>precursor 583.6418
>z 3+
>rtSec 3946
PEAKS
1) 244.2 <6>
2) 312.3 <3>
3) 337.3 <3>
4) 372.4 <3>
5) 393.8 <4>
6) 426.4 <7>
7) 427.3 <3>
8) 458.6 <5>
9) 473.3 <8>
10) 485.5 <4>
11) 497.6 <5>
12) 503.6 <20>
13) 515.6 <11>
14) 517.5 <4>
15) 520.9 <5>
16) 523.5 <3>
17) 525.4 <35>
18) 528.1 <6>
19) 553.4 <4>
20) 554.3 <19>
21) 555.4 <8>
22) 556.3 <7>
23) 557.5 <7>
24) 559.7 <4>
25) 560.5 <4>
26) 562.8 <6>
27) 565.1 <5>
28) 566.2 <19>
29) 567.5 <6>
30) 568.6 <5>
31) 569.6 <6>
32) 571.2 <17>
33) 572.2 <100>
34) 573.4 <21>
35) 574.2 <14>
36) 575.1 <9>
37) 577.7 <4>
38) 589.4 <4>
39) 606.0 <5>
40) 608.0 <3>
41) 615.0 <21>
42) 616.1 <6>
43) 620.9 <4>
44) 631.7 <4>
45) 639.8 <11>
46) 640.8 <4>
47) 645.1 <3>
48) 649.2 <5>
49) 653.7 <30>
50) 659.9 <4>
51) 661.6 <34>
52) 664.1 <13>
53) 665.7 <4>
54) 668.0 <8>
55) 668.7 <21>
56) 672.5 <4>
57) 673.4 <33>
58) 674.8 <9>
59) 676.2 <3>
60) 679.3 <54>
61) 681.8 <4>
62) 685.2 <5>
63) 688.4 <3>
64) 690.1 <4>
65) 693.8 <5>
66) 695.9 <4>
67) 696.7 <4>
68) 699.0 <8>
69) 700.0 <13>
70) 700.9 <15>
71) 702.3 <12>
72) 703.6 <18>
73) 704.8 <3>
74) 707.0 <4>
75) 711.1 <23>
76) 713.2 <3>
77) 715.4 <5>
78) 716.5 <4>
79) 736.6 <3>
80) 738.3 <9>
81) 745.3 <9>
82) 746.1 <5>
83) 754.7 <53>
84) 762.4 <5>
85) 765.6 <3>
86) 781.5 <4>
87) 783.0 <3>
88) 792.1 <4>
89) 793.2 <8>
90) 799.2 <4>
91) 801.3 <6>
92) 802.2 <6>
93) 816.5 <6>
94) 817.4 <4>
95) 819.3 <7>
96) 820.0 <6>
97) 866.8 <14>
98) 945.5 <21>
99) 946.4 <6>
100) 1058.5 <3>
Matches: {"QLSDEFNELTSLKPK": "very high, 99%"}
PTMs: none
Monoisotopic mass: 1747.8992 Da
Intensity explained: 33%
Cleavages seen: 7 of 14
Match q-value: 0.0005
Peak assignments:
y2	244.2
y5	572.2
y6	673.4
y9++	515.6
y11++	653.7
y12++	711.1
y13++	754.7
y13+++	503.6
y5-H2O	554.3
b8-H2O	945.5
b14-H2O++	793.2
y5-H2O isotope	555.4
b8-H2O isotope	946.4

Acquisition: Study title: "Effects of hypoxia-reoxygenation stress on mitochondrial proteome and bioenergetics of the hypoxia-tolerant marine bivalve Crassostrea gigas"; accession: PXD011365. Sample: Magallana gigas. Recorded for this sample: material: gill mitochondria. The proteins had been digested by trypsin. The spectra were recorded with CID fragmentation. Fragments were measured at unit resolution, so match them within 0.5 m/z.